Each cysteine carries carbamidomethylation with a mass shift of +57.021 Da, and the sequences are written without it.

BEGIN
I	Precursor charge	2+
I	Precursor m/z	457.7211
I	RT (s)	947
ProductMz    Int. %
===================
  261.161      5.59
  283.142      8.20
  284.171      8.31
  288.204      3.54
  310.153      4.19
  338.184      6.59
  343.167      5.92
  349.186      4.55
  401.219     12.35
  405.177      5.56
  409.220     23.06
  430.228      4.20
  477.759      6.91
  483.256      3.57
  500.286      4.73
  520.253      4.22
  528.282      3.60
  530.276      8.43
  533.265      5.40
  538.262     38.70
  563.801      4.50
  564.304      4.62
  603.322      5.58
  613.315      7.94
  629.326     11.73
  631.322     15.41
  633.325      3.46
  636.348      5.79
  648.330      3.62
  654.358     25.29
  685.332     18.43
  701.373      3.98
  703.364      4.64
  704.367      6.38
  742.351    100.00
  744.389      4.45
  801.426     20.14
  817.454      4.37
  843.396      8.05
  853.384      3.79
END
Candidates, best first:
- ATGFEAYR [firm, 99%]
Chemical formula: C41H59N11O13
Bonds covered: 6 of 7
Species: Myxococcus xanthus
Neutral mass: 913.428 Da
Residues the ladder does not order: Y7-R8
Assignments:
742.35	y6
538.26	y4
409.22	y3
685.33	y5
843.40	y7
338.18	y2
343.17	y5(2+)
405.18	GFEA internal
520.25	y4-18
Likely co-fragmented peptide: RMIETIEQGAPK [z=3] - y5 500.29, b4 530.28, y6 629.33, b5 631.32

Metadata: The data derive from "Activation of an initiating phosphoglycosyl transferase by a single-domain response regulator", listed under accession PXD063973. Source species: Myxococcus xanthus DK 1622. Sample conditions: strain: DK1622 background; material: cells. Proteolysis was carried out with trypsin. Acquisition: HCD on Orbitrap Exploris 480.